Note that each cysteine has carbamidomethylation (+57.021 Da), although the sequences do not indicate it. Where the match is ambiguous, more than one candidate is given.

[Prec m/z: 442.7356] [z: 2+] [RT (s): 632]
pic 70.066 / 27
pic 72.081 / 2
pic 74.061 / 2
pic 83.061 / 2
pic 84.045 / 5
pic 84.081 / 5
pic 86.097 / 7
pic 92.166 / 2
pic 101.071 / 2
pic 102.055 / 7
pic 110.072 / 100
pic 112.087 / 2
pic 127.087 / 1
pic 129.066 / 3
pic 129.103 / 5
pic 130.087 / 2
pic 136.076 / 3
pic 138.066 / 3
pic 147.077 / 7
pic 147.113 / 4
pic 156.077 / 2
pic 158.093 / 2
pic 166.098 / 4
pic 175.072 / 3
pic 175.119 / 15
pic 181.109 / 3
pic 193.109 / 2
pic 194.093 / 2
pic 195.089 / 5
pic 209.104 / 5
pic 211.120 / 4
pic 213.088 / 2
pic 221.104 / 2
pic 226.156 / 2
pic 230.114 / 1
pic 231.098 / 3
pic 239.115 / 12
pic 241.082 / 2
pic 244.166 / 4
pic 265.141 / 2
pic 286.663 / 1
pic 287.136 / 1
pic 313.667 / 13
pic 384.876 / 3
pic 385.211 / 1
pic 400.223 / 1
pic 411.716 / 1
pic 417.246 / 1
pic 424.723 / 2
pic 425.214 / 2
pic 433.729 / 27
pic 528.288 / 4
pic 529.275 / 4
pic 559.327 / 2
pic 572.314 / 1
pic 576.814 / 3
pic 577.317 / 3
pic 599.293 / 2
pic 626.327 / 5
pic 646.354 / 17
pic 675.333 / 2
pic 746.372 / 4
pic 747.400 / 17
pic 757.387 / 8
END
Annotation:
  175.119 y1 +R
  417.246 y3 +LE
  559.327 y5 +AA
  646.354 y6 +S
  747.400 y7 +T
  239.115 b2 +HT
  158.093 y1-NH3
  287.136 y2-NH3
  400.223 y3-NH3
  221.104 b2-H2O
  211.120 a2
  433.729 parent-H2O++
  230.114 int(SAA)
  385.211 int(AALE)
  74.061 immonium T
  84.045 immonium E-H2O
  86.097 immonium L/I
  102.055 immonium E
  110.072 immonium H
  112.087 immonium R-NH3
Peptide call: HTSAALER 99%
PTMs: none | Molecular formula: C36H61N13O13 | Calculated mass: 883.4512 Da | Precursor error: +6.2 ppm | Intensity explained: 58% | Backbone bonds with an ion: 5 of 7 | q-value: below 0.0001 | Source protein: Phosphatase and actin regulator 1 (Phactr1, Q2M3X8) | Protein's organism: Mus musculus

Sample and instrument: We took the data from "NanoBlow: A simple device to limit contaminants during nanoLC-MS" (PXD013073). The sample is from Mus musculus. The sample: material: brain tryptic digest; dose: 100 ng peptide injected. Cleaved with trypsin. Peptides were fragmented with HCD and the spectra were recorded on Q Exactive.